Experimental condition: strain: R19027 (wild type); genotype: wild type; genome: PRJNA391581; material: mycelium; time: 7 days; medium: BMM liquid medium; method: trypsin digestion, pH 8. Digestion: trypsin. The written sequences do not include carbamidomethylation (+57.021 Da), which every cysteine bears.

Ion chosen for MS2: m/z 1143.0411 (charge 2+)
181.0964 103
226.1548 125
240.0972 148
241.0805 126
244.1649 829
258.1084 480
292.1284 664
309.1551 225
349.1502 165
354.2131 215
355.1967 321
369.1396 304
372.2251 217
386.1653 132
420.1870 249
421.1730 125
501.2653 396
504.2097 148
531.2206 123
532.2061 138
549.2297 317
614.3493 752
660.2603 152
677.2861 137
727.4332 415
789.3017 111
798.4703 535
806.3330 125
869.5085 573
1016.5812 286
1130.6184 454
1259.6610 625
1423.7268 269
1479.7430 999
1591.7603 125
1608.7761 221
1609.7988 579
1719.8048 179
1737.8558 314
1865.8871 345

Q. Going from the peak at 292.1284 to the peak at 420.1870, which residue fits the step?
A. The peaks are 128.0586 apart, matching glutamine (Q) with residue mass 128.0586.

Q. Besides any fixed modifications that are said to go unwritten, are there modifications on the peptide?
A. No, none to report.

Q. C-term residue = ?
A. It is lysine (K).

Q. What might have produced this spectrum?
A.
#1 AGYQEQEGYENFAALLEQPK [99%]

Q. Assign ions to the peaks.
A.
226.1548  y2-H2O
240.0972  int(QE-H2O)
244.1649  y2
258.1084  int(QE)
292.1284  b3
349.1502  int(GYQ)
354.2131  y3-H2O
355.1967  y3-NH3
372.2251  y3
386.1653  int(QEQ)
420.1870  b4
421.1730  int(YQE)
501.2653  y4
531.2206  b5-H2O
532.2061  b5-NH3
549.2297  b5
614.3493  y5
660.2603  b6-NH3
677.2861  b6
727.4332  y6
789.3017  b7-NH3
798.4703  y7
806.3330  b7
869.5085  y8
1016.5812  y9
1130.6184  y10
1259.6610  y11
1479.7430  y13
1591.7603  y14-NH3
1608.7761  y14
1719.8048  y15-NH3
1865.8871  y16

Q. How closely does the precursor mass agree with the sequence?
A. The calculated value is m/z 1143.0397, and the resulting error is +1.2 ppm.